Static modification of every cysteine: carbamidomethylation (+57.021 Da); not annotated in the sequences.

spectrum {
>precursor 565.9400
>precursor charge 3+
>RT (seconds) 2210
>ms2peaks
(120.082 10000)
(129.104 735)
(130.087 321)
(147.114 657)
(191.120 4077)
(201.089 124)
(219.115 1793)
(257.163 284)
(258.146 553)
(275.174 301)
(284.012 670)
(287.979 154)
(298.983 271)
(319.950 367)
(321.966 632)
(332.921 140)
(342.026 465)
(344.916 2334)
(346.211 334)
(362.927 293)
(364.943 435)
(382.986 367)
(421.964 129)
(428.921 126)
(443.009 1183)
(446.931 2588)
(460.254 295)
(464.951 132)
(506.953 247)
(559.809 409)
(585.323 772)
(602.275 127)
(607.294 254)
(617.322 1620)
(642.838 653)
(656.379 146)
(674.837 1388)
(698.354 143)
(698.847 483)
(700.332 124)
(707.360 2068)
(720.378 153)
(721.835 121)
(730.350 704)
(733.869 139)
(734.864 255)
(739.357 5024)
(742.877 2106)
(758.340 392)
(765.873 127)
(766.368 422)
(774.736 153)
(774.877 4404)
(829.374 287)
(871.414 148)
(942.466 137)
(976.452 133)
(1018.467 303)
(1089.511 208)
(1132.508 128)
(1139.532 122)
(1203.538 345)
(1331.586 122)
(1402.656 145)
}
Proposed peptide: FAEDDRIELM(+15.99)NAQK (90%)
Monoisotopic mass: 1694.7934 Da
Explained intensity: 73%
Protein: Meiosis-specific nuclear structural protein 1 (MNS1, Q8NEH6)
Fragment annotation: 147.114 -> y1 | 275.174 -> y2 | 346.211 -> y3 | 460.254 -> y4 | 607.294 -> y5 | 720.378 -> y6 | 559.809 -> y9++ | 617.322 -> y10++ | 674.837 -> y11++ | 739.357 -> y12++ | 774.877 -> y13++ | 219.115 -> b2 | 976.452 -> b8 | 129.104 -> y1-H2O | 130.087 -> y1-NH3 | 257.163 -> y2-H2O | 258.146 -> y2-NH3 | 656.379 -> y6-CH4SO | 585.323 -> y10-CH4SO++ | 642.838 -> y11-CH4SO++ | 707.360 -> y12-CH4SO++ | 730.350 -> y12-H2O++ | 742.877 -> y13-CH4SO++ | 765.873 -> y13-H2O++ | 766.368 -> y13-NH3++ | 191.120 -> a2 | 201.089 -> int. AE | 120.082 -> F immonium

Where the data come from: Origin (species): Homo sapiens. Proteolysis: trypsin. Which fragmentation method? HCD.